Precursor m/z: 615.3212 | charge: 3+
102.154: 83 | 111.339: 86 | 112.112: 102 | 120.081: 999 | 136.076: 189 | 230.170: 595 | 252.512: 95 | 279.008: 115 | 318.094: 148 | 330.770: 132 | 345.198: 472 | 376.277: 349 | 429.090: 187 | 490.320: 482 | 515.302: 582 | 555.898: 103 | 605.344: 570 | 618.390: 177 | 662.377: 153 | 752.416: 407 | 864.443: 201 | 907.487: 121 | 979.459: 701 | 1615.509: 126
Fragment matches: 120.081 (immonium F), 230.170 (intact tag), 318.094 (internal-SDD), 345.198 (b1), 376.277 (y1), 490.320 (y2), 515.302 (b3), 605.344 (y3), 662.377 (b4), 752.416 (y4), 979.459 (b7)
Proposed peptide: (+229.16)-N(+0.98)GIFSDDIFDNK(+229.16) (0.99)
Modified residues: a TMT 6/10/11-plex tag on the N-terminus, deamidation on N1 and a TMT 6/10/11-plex tag on K12
Molecular formula: C77[13C]8H128N16[15N]2O27
Bond coverage: 8 of 11
Source protein: Interferon-induced, double-stranded RNA-activated protein kinase (Eif2ak2, Q63184)
Residues: 461-472
Measured neutral mass: 1842.942 Da
Residues whose order the peaks leave open: G2-I3, S5-D7

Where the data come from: Derived from Rattus norvegicus. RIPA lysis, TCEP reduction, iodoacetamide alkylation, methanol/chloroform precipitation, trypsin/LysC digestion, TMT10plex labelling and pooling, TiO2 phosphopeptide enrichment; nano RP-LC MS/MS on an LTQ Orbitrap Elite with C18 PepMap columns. Sample details: strain: INS-1E; material: cell lysate; medium: Krebs-Ringer bicarbonate HEPES buffer; multiplexed conditions: high glucose 16.7 mM and low glucose 2.5 mM at 5, 30 and 60 min. Digestion of the proteins employed trypsin. Instrument = LTQ Orbitrap Elite.